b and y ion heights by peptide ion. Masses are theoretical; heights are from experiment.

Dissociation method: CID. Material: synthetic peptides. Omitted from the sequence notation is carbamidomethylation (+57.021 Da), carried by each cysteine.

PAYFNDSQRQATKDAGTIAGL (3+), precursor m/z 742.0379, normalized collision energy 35
260.160 5 y3
332.160 4 b3
373.245 3 y4
473.764 2 y10++
479.229 3 b4
509.282 1 y11++
531.314 1 y6
540.249 5 b9++
573.312 1 y12++
593.272 7 b5
602.351 5 y7
604.278 11 b10++
639.797 11 b11++
651.362 8 y13++
690.321 11 b12++
708.299 11 b6
715.392 16 y14++
717.378 5 y8
754.368 5 b13++
758.908 12 y15++
795.331 1 b7
811.882 11 b14++
816.421 5 y16++
845.473 6 y9
847.400 18 b15++
873.442 19 y17++
875.911 4 b16++
923.389 2 b8
926.435 31 b17++
946.520 24 y10
982.977 100 b18++
1017.557 3 y11
1018.495 95 b19++
1028.508 74 y19++
1047.006 58 b20++
1064.027 21 y20++
1079.490 3 b9
1207.549 2 b10
1278.586 3 b11
1379.634 4 b12

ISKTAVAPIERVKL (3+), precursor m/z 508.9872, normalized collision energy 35
201.123 2 b2
258.187 3 y4++
260.197 3 y2
300.689 1 b6++
322.708 8 y5++
329.218 5 b3
336.208 2 b7++
359.265 1 y3
384.734 5 b8++
427.777 100 y7++
430.266 6 b4
441.276 1 b9++
463.295 23 y8++
501.303 2 b5
512.829 6 y9++
515.366 3 y4
548.348 13 y10++
583.848 2 b11++
598.872 39 y11++
600.372 9 b6
633.382 7 b12++
644.409 18 y5
662.919 41 y12++
671.409 27 b7
697.430 38 b13++
706.435 60 y13++
757.493 9 y6
854.546 27 y7
925.583 4 y8

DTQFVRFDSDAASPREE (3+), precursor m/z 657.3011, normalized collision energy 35
217.082 2 b2
265.632 3 y4++
309.148 4 y5++
345.140 5 b3
380.185 2 y7++
433.204 2 y3
437.699 2 y8++
447.727 2 b7++
481.215 5 y9++
492.209 7 b4
505.241 6 b8++
530.257 77 y4
538.728 1 y10++
548.757 6 b9++
591.277 47 b5
606.270 30 b10++
612.262 5 y11++
617.289 87 y5
641.789 84 b11++
677.307 43 b12++
688.326 58 y6
690.313 14 y12++
720.823 100 b13++
739.847 23 y13++
747.378 7 b6
759.363 11 y7
813.381 37 y14++
847.400 6 b15++
874.390 4 y8
877.411 21 y15++
894.447 3 b7
911.921 8 b16++
927.935 5 y16++
961.422 4 y9
1009.474 6 b8
1096.506 2 b9
1211.533 4 b10
1282.570 2 b11
1353.607 1 b12

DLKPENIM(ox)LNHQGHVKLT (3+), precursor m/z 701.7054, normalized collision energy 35
357.213 1 b3
361.245 3 y3
460.313 3 y4
573.823 2 y10++
583.309 5 b5
592.803 1 b10++
597.372 2 y5
647.340 3 y11++
654.393 2 y6
661.332 3 b11++
725.361 3 b12++
760.904 3 y13++
782.452 5 y7
810.436 1 b7
822.402 6 b14++
871.936 15 b15++
873.951 100 y15++
919.511 1 y8
935.983 7 b16++
937.999 9 y16++

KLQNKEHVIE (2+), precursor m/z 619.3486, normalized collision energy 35
242.186 3 b2
261.145 6 y2
360.213 1 y3
370.245 1 b3
439.746 7 b7++
484.288 1 b4
489.280 41 b8++
497.272 6 y4
498.759 3 y8++
545.822 100 b9++
555.301 14 y9++
612.383 3 b5
741.425 3 b6
868.452 4 y7
878.484 4 b7
977.553 13 b8
996.511 3 y8
1109.595 3 y9

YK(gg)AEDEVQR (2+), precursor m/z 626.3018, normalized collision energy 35
303.178 5 y2
323.661 3 y5++
361.161 3 b5++
402.246 9 y3
406.208 21 b2
425.682 6 b6++
477.246 15 b3
531.289 22 y4
539.246 3 b8++
544.770 7 y8++
606.288 9 b4
646.315 15 y5
721.315 11 b5
775.358 24 y6
846.395 100 y7
850.358 3 b6
949.426 6 b7
1077.485 5 b8

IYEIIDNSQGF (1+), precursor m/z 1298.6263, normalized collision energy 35
406.197 22 b3
438.198 4 y4
519.281 43 b4
552.241 11 y5
632.365 51 b5
667.268 87 y6
747.392 29 b6
780.352 98 y7
861.435 42 b7
893.436 55 y8
948.467 57 b8
1022.479 40 y9
1076.526 100 b9
1133.547 82 b10
1185.542 4 y10

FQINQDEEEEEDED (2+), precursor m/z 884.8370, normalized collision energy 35
263.087 3 y2
276.134 24 b2
378.114 24 y3
389.218 52 b3
503.261 31 b4
507.157 22 y4
631.320 52 b5
636.200 71 y5
746.347 30 b6
765.242 56 y6
875.389 89 b7
894.285 28 y7
1004.432 86 b8
1023.327 16 y8
1133.475 74 b9
1138.354 36 y9
1262.517 76 b10
1266.413 10 y10
1380.456 100 y11
1391.560 65 b11
1506.587 17 b12

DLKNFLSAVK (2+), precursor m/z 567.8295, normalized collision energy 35
229.118 4 b2
246.181 5 y2
317.218 7 y3
357.213 4 b3
366.208 2 b6++
389.727 4 y7++
404.250 41 y4
445.243 1 b8++
453.774 91 y8++
471.256 63 b4
494.777 2 b9++
510.316 80 y9++
517.334 29 y5
618.325 9 b5
664.403 100 y6
731.409 22 b6
778.446 4 y7
818.441 6 b7
889.478 5 b8
906.541 25 y8
988.546 26 b9

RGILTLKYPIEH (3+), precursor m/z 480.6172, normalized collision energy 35
156.077 25 y1
199.605 3 y3++
220.653 3 b4++
248.132 7 y4++
271.176 2 b5++
285.119 12 y2
327.214 4 b3
327.719 1 b6++
329.663 27 y5++
391.766 6 b7++
393.711 18 y6++
398.203 13 y3
440.298 19 b4
450.253 15 y7++
473.298 38 b8++
495.256 72 y4
500.777 2 y8++
521.824 6 b9++
541.346 27 b5
557.319 6 y9++
578.366 24 b10++
642.887 93 b11++
654.430 100 b6
658.320 76 y5
782.525 28 b7
786.414 15 y6
899.499 2 y7
945.588 6 b8

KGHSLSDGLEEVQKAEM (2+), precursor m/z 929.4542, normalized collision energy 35
478.233 8 y4
523.299 4 b5
577.278 6 b11++
606.292 6 y5
610.331 4 b6
626.812 6 b12++
690.841 14 b13++
705.360 6 y6
725.358 34 b7
754.889 8 b14++
768.367 4 y14++
782.379 6 b8
790.407 58 b15++
834.403 8 y7
836.896 18 y15++
854.929 100 b16++
865.407 48 y16++
895.463 12 b9
963.445 4 y8
1024.506 12 b10
1133.551 28 y10
1153.548 14 b11
1248.578 4 y11
1252.617 32 b12
1335.610 6 y12
1380.675 24 b13
1448.694 4 y13
1535.726 6 y14